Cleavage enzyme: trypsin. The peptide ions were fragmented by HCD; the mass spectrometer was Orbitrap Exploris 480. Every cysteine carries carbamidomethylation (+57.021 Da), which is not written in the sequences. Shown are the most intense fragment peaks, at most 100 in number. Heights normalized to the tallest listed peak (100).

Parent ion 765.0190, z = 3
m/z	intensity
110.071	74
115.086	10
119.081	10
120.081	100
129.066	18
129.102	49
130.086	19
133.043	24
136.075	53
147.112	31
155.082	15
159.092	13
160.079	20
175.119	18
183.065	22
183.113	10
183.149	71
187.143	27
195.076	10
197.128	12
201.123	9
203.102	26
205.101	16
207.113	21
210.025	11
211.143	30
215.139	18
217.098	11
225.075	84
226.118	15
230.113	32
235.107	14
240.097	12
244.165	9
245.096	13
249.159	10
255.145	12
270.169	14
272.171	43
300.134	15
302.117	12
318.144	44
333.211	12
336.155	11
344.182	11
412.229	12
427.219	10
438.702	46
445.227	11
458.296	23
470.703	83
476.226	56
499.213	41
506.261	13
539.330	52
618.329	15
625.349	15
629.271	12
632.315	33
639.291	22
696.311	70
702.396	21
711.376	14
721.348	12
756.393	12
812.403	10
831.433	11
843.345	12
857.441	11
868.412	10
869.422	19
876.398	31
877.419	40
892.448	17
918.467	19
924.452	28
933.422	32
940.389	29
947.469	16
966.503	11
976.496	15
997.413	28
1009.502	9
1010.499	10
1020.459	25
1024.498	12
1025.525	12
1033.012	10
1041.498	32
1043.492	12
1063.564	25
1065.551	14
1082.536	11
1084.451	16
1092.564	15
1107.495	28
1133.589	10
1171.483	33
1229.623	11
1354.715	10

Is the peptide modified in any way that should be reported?
Yes. To be listed: oxidation on M15 and oxidation on M19.

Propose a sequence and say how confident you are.
FSTLETTLTQSSGPM[Oxidation]GYGM[Oxidation]PR
Estimated confidence: firm

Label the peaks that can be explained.
y1 +R 175.12 | y2 +P 272.17 | y4 +GM[Oxidation] 476.23 | y5 +Y 639.29 | y6 +G 696.31 | y7 +M[Oxidation] 843.35 | y8 +P 940.39 | y8++ 470.70 | y9 +G 997.41 | y9++ 499.21 | y10 +S 1084.45 | y11 +S 1171.48 | b2 +FS 235.11 | b3 +T 336.16 | y2-NH3 255.15 | y4-CH4SO 412.23 | y6-CH4SO 632.32 | y8-CH4SO 876.40 | y8-CH4SO++ 438.70 | y9-CH4SO 933.42 | y10-CH4SO 1020.46 | b2-H2O 217.10 | b3-H2O 318.14 | b9-H2O 976.50 | a2 207.11 | int. GPM[Oxidation] 302.12 | int. TLE 344.18 | int. TLET 445.23 | immonium F 120.08 | immonium Y 136.08

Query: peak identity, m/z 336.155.
The m/z 336.155 peak is b3, meaning the first 3 residues (FST), charge 1+.

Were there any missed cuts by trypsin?
No missed sites.

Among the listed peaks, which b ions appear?
b2 and b3.